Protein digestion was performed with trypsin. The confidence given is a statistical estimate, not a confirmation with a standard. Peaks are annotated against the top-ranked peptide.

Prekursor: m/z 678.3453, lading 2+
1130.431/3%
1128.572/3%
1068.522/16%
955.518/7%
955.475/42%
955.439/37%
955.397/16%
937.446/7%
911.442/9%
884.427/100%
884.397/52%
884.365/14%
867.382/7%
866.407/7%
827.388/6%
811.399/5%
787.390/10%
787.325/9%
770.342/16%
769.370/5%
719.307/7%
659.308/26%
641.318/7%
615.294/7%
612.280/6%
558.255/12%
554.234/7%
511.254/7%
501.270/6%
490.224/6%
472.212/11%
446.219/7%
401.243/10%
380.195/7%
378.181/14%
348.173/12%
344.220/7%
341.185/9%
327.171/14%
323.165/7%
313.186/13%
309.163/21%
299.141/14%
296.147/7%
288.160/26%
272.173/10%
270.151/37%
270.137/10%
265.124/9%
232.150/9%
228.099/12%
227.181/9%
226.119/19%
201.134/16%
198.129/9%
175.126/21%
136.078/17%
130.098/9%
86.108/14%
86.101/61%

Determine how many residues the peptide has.
12 residues.

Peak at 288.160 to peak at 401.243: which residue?
It works out to 113.083, which fits leucine or isoleucine (L/I) (residue mass 113.084).

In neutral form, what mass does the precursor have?
In daltons, 1354.676, from (m/z − 1.00728) × 2.

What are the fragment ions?
175.126 y1
232.150 y2
558.255 y4
659.308 y5
787.390 y6
884.427 y7
955.475 y8
1068.522 y9
288.160 b3
401.243 b4
378.181 y3-NH3
641.318 y5-H2O
769.370 y6-H2O
770.342 y6-NH3
866.407 y7-H2O
867.382 y7-NH3
937.446 y8-H2O
270.151 b3-H2O
327.171 PQT internal
136.078 immonium Y

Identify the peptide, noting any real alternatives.
SSLIAPQTYYGR, 99%

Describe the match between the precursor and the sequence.
The computed m/z is 678.3513; the error is therefore -8.9 ppm.